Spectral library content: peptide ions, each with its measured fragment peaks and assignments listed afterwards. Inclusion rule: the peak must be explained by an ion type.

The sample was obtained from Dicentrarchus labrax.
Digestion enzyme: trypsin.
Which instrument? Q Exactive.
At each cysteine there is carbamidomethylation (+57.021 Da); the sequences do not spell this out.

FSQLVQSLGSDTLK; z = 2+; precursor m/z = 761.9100
120.081	10000 Imm-F
820.440	9653 y8
931.473	7983 y9-NH3
948.499	7720 y9
363.166	7290 b3
620.325	7085 y6
345.155	5708 b3-H2O
733.409	4329 y7
476.246	4080 b4
1160.652	3748 y11
216.098	3379 int. SQ
147.113	3220 y1
129.102	2974 y1-H2O
242.150	2825 int. QL
329.182	2690 int. SQL
930.488	2517 y9-H2O
171.113	2458 int. LG
361.245	1876 y3
563.303	1803 y5
341.218	1661 int. QLV
207.113	1659 a2
235.108	1561 b2
130.086	1541 y1-NH3
214.155	1532 int. QL-CO
448.256	1477 a4
217.096	1426 b2-H2O
428.249	1365 int. SQLV
260.197	1328 y2
575.322	1190 b5
635.852	1092 y12-H2O++
311.171	975 int. SQL-H2O
198.087	972 int. SQ-H2O
228.134	912 int. VQ
213.159	835 int. LV
458.239	833 b4-H2O
Match confidence: secure, 99%

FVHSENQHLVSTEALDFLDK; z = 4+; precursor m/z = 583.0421
637.319	10000 y5
262.140	5771 y2
522.292	4636 y4
546.765	4434 b9++
750.403	4001 y6
490.223	3896 b8++
235.108	3486 int. DF-CO
375.224	3296 y3
821.440	3210 y7
384.203	3093 b3
596.299	2996 b10++
263.102	2500 int. DF
842.379	2375 b7
376.187	1935 int. LDF
219.149	1694 a2
979.438	1431 b8
745.856	1370 b13-H2O++
229.118	1312 int. LD
1191.589	1227 b10
201.124	1223 int. LD-CO
630.810	1223 b11-H2O++
754.859	1094 b13++
185.128	933 int. AL
681.334	927 b12-H2O++
300.155	856 int. ALD
201.087	823 int. EA
244.129	786 y2-H2O
1092.521	770 b9
790.377	716 b14++
Match confidence: secure, 99%

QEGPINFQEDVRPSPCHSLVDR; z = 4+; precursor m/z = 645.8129
589.330	10000 y5
712.367	6060 y12++ 13C
834.401	4758 y14++ 13C
897.929	4565 y15++
230.114	4436 a2
833.904	4258 y14++
711.866	4250 y12++
726.388	4053 y6
240.098	3748 b2-H2O
502.298	3601 y4
241.081	3372 b2-NH3
621.296	3167 b6-H2O
258.108	2695 b2
1028.985	2676 y17++ 13C
389.214	2186 y3
1140.494	2156 b10-H2O
395.156	1895 b4-NH3
971.465	1892 y16++
363.698	1880 y6++
297.119	1798 b3-H2O
1028.485	1702 y17++
769.376	1699 y13++
507.256	1566 b5-H2O
1167.554	1552 y10
825.393	1448 y14-NH3++
Match confidence: secure, 99%

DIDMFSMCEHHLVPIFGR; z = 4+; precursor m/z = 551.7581
201.123	10000 a2
589.345	5884 y5
219.080	2881 int. SM
801.497	1808 y7
379.208	1724 y3
688.414	1410 y6
938.556	1345 y8
247.075	1233 int. DM
229.118	1007 b2
344.145	999 b3
175.119	917 y1
492.293	846 y4
183.149	745 int. PI-CO
791.884	704 y13++
865.416	652 y14++
232.140	522 y2
295.176	519 y5++
1075.617	363 y9
748.365	355 y12++
211.144	336 int. PI
362.182	323 y3-NH3
207.113	316 int. FS-CO
158.092	291 y1-NH3
275.125	235 int. HH
572.320	222 y5-NH3
215.114	204 y2-NH3
469.782	202 y8++
427.139	197 int. CEH
251.150	189 int. HL
235.108	181 int. FS
538.310	177 y9++
1204.659	173 y10
Match confidence: secure, 99%

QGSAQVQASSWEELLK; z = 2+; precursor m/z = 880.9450
1062.546	10000 y9
455.187	9761 b5-NH3
1190.605	9473 y10
991.509	9282 y8
327.130	7642 b4-NH3
1289.674	7207 y11
344.157	6982 b4
1173.583	6406 y10-NH3
554.256	5933 b6-NH3
872.441	5400 precursor-H2O++ 13C
147.113	5298 y1
186.087	4507 b2
129.102	4297 y1-H2O
260.197	4175 y2
200.103	4082 int. AQ
904.477	3357 y7
273.119	3350 b3
256.093	3337 b3-NH3
454.205	3198 b5-H2O
502.323	3042 y4
871.940	3032 precursor-H2O++
373.281	2971 y3
287.135	2861 int. SAQ
130.086	2695 y1-NH3
159.092	2612 Imm-W
228.134	2556 int. QV
326.146	2422 b4-H2O
255.109	2322 b3-H2O
631.366	2119 y5
571.284	2061 b6
472.215	1985 b5
159.077	1921 int. SA
681.331	1897 b7-H2O
817.444	1813 y6
259.092	1732 int. EE
Match confidence: secure, 99%

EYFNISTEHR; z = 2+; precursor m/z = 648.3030
629.301	10000 y5
265.118	8794 a2
120.081	8208 Imm-F
175.119	4875 y1
856.426	4172 y7
262.119	4070 int. FN
1003.492	4067 y8
742.382	3643 y6
312.178	3628 y2
136.076	3279 Imm-Y
293.113	1748 b2
493.738	1372 y8-NH3++
Match confidence: secure, 99%